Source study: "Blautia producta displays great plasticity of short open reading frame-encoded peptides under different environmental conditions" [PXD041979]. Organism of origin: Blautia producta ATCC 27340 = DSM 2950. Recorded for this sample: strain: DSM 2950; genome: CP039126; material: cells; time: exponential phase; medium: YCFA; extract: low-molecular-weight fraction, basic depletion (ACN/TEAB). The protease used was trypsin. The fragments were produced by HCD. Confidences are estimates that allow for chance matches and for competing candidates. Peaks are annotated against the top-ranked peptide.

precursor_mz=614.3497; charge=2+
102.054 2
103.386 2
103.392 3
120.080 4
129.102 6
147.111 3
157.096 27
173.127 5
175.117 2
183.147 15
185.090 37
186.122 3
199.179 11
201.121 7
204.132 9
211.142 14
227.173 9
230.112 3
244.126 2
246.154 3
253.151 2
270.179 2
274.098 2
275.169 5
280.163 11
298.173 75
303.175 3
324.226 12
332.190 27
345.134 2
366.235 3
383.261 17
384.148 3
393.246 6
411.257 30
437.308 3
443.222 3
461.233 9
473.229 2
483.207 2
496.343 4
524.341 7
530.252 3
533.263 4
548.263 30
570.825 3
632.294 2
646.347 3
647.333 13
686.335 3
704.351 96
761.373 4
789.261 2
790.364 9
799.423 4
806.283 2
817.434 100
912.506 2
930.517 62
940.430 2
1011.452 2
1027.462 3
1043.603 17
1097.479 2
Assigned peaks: 147.11 y_1; 204.13 y_2; 275.17 y_3; 332.19 y_4; 461.23 y_5; 548.26 y_6; 647.33 y_7; 704.35 y_8; 817.43 y_9; 930.52 y_10; 1043.60 y_11; 570.83 y_12++; 185.09 b_2; 298.17 b_3; 411.26 b_4; 524.34 b_5; 129.10 y_1-H2O; 186.12 y_2-H2O; 443.22 y_5-H2O; 530.25 y_6-H2O; 686.34 y_8-H2O; 799.42 y_9-H2O; 912.51 y_10-H2O; 280.16 b_3-H2O; 393.25 b_4-H2O; 157.10 a_2; 270.18 a_3; 383.26 a_4; 496.34 a_5; 183.15 int(PI-CO); 199.18 int(II-CO); 211.14 int(PI); 227.17 int(II); 244.13 int(GVS); 274.10 int(SEG); 324.23 int(PII); 437.31 int(PIIL); 102.05 imm E
Top candidate: SPIILGVSEGAGK
ID confidence: secure
Mods: none | Formula: C54H94N14O18 | Precursor error: -1.8 ppm | Cleavages seen: 12 of 12 | Protein: Fructose-bisphosphate aldolase (fba_4, A0ABZ0U9V9) | Protein positions: 76-88 | Neutral mass: 1226.685 Da | Order taken from the database: none